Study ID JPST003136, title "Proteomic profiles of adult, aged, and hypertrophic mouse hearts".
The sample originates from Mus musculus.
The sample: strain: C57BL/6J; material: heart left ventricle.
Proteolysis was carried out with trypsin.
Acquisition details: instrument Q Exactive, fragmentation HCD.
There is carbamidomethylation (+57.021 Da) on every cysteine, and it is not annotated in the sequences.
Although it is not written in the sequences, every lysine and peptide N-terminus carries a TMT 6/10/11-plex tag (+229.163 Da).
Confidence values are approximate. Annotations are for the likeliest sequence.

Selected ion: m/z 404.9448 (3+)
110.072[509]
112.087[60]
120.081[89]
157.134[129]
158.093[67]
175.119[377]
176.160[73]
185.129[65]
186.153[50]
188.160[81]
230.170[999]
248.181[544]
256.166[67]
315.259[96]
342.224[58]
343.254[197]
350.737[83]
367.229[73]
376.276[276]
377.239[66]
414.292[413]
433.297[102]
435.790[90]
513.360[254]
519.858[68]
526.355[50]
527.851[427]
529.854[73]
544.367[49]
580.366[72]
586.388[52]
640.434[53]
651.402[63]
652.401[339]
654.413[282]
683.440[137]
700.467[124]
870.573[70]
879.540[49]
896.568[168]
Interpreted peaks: 175.12 y1 | 700.47 y4 | 350.74 y4++ | 870.57 y6 | 435.79 y6++ | 343.25 b1 | 414.29 b2 | 513.36 b3 | 519.86 b6++ | 158.09 y1-NH3 | 586.39 y3-NH3 | 683.44 y4-NH3 | 342.22 y4-NH3++ | 315.26 a1 | 526.36 internal PAK | 112.09 R-NH3 immonium | 230.17 tag ion
Peptide: IAVPAKR
Conf.: 0.90
Calculated monoisotopic mass: 1211.8120 Da
Share of listed intensity explained: 46%
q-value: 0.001
From protein: Synaptopodin-2 (Synpo2, Q91YE8)
Residues: 666-672
Neutral mass: 1211.813 Da